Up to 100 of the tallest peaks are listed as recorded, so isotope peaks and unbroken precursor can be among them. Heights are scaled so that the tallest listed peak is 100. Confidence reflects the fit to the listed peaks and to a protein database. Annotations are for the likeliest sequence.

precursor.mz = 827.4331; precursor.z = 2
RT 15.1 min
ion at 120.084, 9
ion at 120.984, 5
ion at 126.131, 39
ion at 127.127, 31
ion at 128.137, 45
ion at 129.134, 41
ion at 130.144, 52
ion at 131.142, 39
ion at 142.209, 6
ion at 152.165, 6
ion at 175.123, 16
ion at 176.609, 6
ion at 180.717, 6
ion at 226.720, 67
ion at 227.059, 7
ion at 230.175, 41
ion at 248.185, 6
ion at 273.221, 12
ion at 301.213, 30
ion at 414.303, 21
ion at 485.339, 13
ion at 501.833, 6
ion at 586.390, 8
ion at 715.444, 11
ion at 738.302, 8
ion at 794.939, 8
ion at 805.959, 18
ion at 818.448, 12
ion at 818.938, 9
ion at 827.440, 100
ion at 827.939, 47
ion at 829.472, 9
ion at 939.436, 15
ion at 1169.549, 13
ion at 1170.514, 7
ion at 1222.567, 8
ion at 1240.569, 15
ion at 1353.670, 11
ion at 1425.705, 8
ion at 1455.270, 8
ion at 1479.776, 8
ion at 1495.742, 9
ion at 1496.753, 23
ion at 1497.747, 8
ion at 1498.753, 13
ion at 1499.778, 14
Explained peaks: Imm-F (120.084), tag reporter (126.131), tag reporter (127.127), tag reporter (128.137), tag reporter (129.134), tag reporter (130.144), tag reporter (131.142), y_1 (175.123), whole tag (230.175), a_1 (273.221), b_1 (301.213), b_2 (414.303), b_3 (485.339), b_4 (586.390), b_5 (715.444), precursor-H2O²⁺ (818.448), precursor-NH3²⁺ (818.938), precursor²⁺ (827.440), precursor²⁺ isotope (827.939), b_7 (829.472), y_9 (939.436), y_11 (1169.549), y_12-H2O (1222.567), y_12 (1240.569), y_13 (1353.670), b_13 (1479.776)
Leading candidate: (+229.16)-ALATEGGFC(+57.02)TGNAR
Chance of being right: 99%
Other contenders: -
Monoisotopic mass: 1652.8143 Da
Mass error: +22.5 ppm
Cleavages seen: 7 of 13
Protein: Long chain base biosynthesis protein 1 (LCB1, Q94IB8)
Location: 317-330
Order taken from the database: F8-A13

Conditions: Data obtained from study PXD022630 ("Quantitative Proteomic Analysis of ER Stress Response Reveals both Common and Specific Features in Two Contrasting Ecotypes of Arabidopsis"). Source species: Arabidopsis thaliana. Proteins were proteolysed with trypsin. These are HCD spectra acquired on Q Exactive.